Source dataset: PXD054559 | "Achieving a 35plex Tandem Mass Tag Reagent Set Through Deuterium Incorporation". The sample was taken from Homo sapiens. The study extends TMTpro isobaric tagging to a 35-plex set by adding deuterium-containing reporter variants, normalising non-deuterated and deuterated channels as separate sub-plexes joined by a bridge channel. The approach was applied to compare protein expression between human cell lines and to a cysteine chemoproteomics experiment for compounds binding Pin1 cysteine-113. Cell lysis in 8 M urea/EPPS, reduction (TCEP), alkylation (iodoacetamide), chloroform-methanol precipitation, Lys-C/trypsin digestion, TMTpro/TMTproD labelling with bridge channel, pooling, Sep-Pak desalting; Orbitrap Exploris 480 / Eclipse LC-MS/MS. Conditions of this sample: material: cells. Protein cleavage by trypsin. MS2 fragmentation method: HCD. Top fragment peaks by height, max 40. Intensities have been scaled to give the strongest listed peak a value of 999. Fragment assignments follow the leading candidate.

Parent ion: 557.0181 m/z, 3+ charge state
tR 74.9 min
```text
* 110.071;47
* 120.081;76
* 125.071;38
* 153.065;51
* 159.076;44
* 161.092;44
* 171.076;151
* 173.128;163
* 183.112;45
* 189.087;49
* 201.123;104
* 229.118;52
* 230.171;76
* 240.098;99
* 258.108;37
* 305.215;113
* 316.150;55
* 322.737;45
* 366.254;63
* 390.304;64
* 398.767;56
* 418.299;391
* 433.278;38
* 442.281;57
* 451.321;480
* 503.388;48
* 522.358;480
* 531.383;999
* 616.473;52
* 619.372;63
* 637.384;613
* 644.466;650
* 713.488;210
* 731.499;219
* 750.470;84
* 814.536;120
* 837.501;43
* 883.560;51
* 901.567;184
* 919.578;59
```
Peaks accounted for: 451.321 [y1+], 522.358 [y2+], 637.384 [y3+], 750.470 [y4+], 837.501 [y5+], 418.299 [b1+], 531.383 [b2+], 644.466 [b3+], 731.499 [b4+], 919.578 [b6+], 619.372 [y3-H2O+], 713.488 [b4-H2O+], 814.536 [b5-H2O+], 901.567 [b6-H2O+], 390.304 [a1+], 503.388 [a2+], 616.473 [a3+], 161.092 [ST-CO internal], 171.076 [ST-H2O internal], 173.128 [LS-CO internal], 183.112 [LS-H2O internal], 189.087 [ST internal], 201.123 [LS internal], 229.118 [LD internal], 316.150 [SLD internal], 305.215 [tag ion]
Peptide: [TMTpro]-LLLSTSLDAK[TMTpro] (confidence 0.99)
Molecular formula: C63[13C]14H135N13[15N]4O22
Mass error: +0.4 ppm
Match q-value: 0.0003
Source protein: Integrator complex subunit 3 (INTS3, Q68E01)
Protein positions: 36-45
Neutral mass: 1668.032 Da
Residues whose order the peaks leave open: none